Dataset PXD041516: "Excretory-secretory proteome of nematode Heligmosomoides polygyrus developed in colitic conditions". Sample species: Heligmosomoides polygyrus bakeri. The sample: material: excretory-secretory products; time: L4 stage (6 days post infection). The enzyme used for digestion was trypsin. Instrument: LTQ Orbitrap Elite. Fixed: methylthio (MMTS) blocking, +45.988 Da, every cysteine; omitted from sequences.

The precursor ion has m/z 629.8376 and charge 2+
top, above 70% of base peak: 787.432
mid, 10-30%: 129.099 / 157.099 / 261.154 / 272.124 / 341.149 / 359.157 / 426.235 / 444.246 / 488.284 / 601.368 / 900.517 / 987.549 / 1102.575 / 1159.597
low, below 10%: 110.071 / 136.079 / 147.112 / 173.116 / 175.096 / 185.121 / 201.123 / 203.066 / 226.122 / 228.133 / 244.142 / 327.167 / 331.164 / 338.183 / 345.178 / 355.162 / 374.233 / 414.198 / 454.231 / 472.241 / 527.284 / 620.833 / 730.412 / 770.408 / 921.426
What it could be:
1. VGDSIGEINLNK (0.99)
Modified residues: none; Chemical formula: C53H91N15O20; Calculated monoisotopic mass: 1257.6565 Da; Cleavages seen: 10 of 11; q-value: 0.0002; Protein match: Zinc metalloproteinase (HPBE_LOCUS19846, A0A183GCF4); Residues: 82-93; Protein's organism: Heligmosomoides polygyrus; Measured neutral mass: 1257.661 Da; Termini: one end was not made by the enzyme; Residues the ladder does not order: N9-L10
Peak annotations: 147.112 y1 | 157.099 b2 | 201.123 internal-SI | 203.066 internal-DS | 228.133 internal-IN | 261.154 y2 | 272.124 b3 | 331.164 a4 | 341.149 b4-H2O | 359.157 b4 | 414.198 internal-GEIN | 444.246 a5 | 454.231 b5-H2O | 472.241 b5 | 488.284 y4 | 601.368 y5 | 620.833 prec-H2O^2 | 730.412 y6 | 770.408 y7-NH3 | 787.432 y7 | 900.517 y8 | 987.549 y9 | 1102.575 y10 | 1159.597 y11